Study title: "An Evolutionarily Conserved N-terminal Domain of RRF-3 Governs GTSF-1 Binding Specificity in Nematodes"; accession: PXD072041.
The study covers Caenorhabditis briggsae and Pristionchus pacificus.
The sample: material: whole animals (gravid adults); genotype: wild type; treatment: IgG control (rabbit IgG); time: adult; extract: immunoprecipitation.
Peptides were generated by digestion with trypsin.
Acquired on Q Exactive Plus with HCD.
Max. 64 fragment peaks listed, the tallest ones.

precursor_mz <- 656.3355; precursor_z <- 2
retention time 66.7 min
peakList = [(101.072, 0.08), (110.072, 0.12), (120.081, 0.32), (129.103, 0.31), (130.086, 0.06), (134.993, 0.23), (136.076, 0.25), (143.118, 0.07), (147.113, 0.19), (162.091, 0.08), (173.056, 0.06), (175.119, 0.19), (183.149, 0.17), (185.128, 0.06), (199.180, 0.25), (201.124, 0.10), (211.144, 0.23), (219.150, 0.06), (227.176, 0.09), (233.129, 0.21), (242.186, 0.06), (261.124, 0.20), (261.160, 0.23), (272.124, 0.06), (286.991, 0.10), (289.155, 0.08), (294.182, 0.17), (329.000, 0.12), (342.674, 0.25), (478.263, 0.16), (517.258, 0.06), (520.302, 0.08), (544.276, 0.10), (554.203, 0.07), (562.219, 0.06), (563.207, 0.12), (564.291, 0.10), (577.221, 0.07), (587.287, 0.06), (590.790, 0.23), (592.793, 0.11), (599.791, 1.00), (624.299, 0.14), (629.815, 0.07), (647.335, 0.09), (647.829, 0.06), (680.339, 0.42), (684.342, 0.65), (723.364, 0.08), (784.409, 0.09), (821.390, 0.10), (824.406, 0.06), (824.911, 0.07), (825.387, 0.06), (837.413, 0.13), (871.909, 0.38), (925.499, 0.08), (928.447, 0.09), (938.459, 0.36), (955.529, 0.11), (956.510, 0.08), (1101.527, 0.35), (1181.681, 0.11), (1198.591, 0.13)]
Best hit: IPYTNVSNEFK
Chance of being right: 99%
PTMs: none
Molecular formula: C60H90N14O19
Monoisotopic mass: 1310.6507 Da
Precursor error: +4.4 ppm
Explained intensity: 39%
Backbone bonds with an ion: 8 of 10
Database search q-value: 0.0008
Species: Pristionchus pacificus
Measured neutral mass: 1310.656 Da
Peak identities:
147.113: y1
294.182: y2
624.299: y5
723.364: y6
837.413: y7
938.459: y8
1101.527: y9
599.791: y10 2+
211.144: b2
129.103: y1-H2O
130.086: y1-NH3
590.790: y10-H2O 2+
183.149: a2
120.081: F immonium
136.076: Y immonium